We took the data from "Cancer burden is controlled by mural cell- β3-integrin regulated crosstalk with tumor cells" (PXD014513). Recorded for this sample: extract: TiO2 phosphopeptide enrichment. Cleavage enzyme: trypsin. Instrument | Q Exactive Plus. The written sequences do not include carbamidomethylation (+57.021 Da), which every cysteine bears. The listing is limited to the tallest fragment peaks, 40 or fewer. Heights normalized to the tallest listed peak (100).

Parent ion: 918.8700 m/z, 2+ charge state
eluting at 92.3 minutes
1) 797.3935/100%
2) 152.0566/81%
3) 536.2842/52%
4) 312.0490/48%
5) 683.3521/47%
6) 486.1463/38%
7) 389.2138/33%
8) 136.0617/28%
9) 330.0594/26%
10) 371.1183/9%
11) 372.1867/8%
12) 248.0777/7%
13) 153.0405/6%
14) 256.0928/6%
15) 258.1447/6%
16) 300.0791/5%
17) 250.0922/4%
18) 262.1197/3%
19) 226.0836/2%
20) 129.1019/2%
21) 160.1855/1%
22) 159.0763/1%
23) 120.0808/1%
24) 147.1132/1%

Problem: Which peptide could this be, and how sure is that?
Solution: DAS[+79.9663]DDLDDLNFFNQK
Estimated confidence: 0.99

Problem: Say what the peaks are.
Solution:
m/z 147.11: y1
m/z 389.21: y3
m/z 536.28: y4
m/z 683.35: y5
m/z 797.39: y6
m/z 129.10: y1-H2O
m/z 258.14: y2-NH3
m/z 372.19: y3-NH3
m/z 256.09: b3-H3PO4
m/z 371.12: b4-H3PO4
m/z 486.15: b5-H3PO4
m/z 159.08: a2
m/z 262.12: internal-NF
m/z 120.08: Imm-F

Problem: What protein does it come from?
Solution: Eukaryotic translation initiation factor 2 subunit 2 (Eif2s2, Q99L45), residues 65 to 79.

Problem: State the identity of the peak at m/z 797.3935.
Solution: m/z 797.3935 is identified as y6, representing the last 6 residues (NFFNQK), charge 1+.

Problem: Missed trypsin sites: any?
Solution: No site was missed.